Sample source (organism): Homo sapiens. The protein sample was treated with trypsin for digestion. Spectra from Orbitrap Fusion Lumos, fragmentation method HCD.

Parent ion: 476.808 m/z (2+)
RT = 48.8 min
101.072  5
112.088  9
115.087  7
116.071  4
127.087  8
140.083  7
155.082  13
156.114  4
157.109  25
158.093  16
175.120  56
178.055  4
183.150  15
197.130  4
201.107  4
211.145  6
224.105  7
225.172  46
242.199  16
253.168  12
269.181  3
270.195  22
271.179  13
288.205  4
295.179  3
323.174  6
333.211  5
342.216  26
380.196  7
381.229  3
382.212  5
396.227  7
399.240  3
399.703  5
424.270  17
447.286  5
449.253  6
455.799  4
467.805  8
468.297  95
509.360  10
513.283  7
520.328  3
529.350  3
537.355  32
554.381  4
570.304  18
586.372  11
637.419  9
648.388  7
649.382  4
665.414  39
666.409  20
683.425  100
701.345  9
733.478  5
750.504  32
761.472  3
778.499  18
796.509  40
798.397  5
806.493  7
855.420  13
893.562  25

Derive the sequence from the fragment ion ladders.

At charge 2+, a precursor m/z of 476.808 gives a neutral mass of 951.601 Da.

y series, reading in from the C-terminus, initial value water plus a proton (19.018):
y1 175.120: +156.102 = R
y2 288.205: +113.085 = L/I
y4 529.350: +241.145 = maybe L/I + Q; order not shown
y5 586.372: +57.022 = G
y6 683.425: +97.053 = P
y7 796.509: +113.084 = L/I
What remains between the final y ion and the whole peptide (MH+)? 156.10 = R

b ions, from the N-terminus, starting at a proton (1.007):
b2 270.195: +269.188 = maybe L/I + R; order not shown
b4 424.270: +154.075 = maybe G + P; order not shown
b5 537.355: +113.085 = L/I
b6 665.414: +128.059 = Q
b7 778.499: +113.085 = L/I
Interval from the last b ion to the full peptide (MH+ less H2O): 156.10 = R

Peptide: RLPGLQLR | calculated mass: 951.598 Da. The steps do not tell L from I, so the letters chosen there are not shown by the ladders.

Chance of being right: 0.99
Ions assigned: 101.072 imm(Q), 112.088 imm(R-NH3), 127.087 internal PG-CO, 155.082 internal PG, 157.109 y1-H2O, 158.093 y1-NH3, 175.120 y1, 183.150 internal LP-CO, 211.145 internal LP, 242.199 a2, 253.168 b2-NH3, 269.181 b5^2+, 270.195 b2, 271.179 y2-NH3, 288.205 y2, 333.211 b6^2+, 342.216 y6^2+, 396.227 internal PGLQ, 399.240 y3-NH3, 424.270 b4, 467.805 parent-H2O^2+, 468.297 parent-NH3^2+, 509.360 a5, 520.328 b5-NH3, 529.350 y4, 537.355 b5, 586.372 y5, 637.419 a6, 648.388 b6-NH3, 665.414 b6, 683.425 y6, 750.504 a7, 761.472 b7-NH3, 778.499 b7, 796.509 y7